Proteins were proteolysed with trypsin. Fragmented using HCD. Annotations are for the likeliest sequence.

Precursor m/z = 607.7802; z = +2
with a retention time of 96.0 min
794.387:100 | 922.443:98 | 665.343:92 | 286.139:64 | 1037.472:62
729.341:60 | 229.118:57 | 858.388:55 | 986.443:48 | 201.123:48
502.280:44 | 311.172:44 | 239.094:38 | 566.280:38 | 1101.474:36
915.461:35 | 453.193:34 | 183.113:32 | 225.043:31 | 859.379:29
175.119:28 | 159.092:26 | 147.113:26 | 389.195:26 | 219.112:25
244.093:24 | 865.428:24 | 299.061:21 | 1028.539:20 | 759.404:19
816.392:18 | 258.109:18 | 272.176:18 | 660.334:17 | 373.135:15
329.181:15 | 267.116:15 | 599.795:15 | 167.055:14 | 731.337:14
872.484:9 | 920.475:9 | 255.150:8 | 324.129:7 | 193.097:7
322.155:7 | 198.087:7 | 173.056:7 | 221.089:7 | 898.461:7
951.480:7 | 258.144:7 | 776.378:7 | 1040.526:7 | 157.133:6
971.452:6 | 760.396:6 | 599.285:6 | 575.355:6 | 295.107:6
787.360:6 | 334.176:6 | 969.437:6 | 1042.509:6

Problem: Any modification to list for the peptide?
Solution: The answer is yes: oxidation on M9.

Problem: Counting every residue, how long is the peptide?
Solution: Length: 10 residues.

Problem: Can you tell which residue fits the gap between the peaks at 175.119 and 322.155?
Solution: Subtraction gives 147.036, which matches the residue mass of methionine (M) with oxidation (147.035).

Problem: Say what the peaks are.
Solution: y1 = 175.12, a2 = 201.12, b2 = 229.12, DGA internal = 244.09, GAE internal = 258.11, a3 = 258.14, b3 = 286.14, y2 = 322.16, DGAE internal = 373.14, y3-CH4SO = 389.20, y3 = 453.19, y4-CH4SO = 502.28, y4 = 566.28, y5-CH4SO = 665.34, y5 = 729.34, y6-CH4SO = 794.39, y6 = 858.39, y7-CH4SO = 865.43, y8-CH4SO = 922.44, y8 = 986.44, y9-CH4SO = 1037.47, y9 = 1101.47

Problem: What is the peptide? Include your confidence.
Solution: LDGAEYLMM[Oxidation]R [0.90] / LDGAEYLM[Oxidation]MR [0.10]
Same sequence; the site is what is uncertain.

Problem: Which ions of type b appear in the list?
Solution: b2 and b3.